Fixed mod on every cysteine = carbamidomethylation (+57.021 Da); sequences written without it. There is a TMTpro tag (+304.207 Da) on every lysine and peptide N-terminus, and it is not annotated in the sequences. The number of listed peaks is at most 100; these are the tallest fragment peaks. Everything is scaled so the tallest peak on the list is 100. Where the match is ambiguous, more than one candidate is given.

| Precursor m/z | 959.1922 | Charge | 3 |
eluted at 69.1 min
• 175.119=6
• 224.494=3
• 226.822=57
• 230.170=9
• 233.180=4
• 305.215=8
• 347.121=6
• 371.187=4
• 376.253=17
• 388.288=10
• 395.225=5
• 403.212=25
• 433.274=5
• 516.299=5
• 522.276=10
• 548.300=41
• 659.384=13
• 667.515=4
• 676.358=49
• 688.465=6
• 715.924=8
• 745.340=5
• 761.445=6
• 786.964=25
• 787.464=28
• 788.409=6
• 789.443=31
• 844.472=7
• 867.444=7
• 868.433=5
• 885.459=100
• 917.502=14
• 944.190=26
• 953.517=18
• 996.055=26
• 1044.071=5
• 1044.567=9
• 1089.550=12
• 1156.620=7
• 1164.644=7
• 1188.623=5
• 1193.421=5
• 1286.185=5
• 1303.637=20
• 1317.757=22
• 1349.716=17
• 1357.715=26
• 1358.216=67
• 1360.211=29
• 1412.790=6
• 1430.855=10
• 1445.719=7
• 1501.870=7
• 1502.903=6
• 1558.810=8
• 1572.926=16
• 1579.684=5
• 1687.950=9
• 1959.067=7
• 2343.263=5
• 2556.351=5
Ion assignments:
175.12,y1 +R
403.21,y3 +PM
516.30,y4 +L
788.41,y7 +GNT
885.46,y8 +P
1317.76,y9 +K
659.38,y9²⁺
1430.86,y10 +I
715.92,y10²⁺
1501.87,y11 +A
1572.93,y12 +A
786.96,y12²⁺
1687.95,y13 +D
844.47,y13²⁺
1959.07,y16 +S(+27.99)GV
1044.07,y17²⁺ +Q
1164.64,y19²⁺ +QI
376.25,b1 +A
433.27,b2 +G
548.30,b3 +D
676.36,b4 +Q
789.44,b5 +I
917.50,b6 +Q
1089.55,b8 +S(+27.99)G
1188.62,b9 +V
1303.64,b10 +D
1445.72,b12 +AA
1558.81,b13 +I
996.06,b14²⁺ +K
1044.57,b15²⁺ +P
867.44,y8-H2O
868.43,y8-NH3
2343.26,b18-NH3
761.45,a5
953.52,prec-NH3³⁺
688.47,int AAIK
305.22,cleaved tag
787.46,y12²⁺ 13C
Putative IDs:
#1 AGDQIQS(+27.99)GVDAAIKPGNTLPMR (90%)
Modifications: formylation on S7
Molecular formula: C111[13C]14H209N31[15N]4O39S
Calculated monoisotopic mass: 2874.5519 Da
Intensity explained: 66%
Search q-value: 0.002

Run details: Digestion was done with trypsin. The spectra were recorded on Orbitrap Fusion Lumos.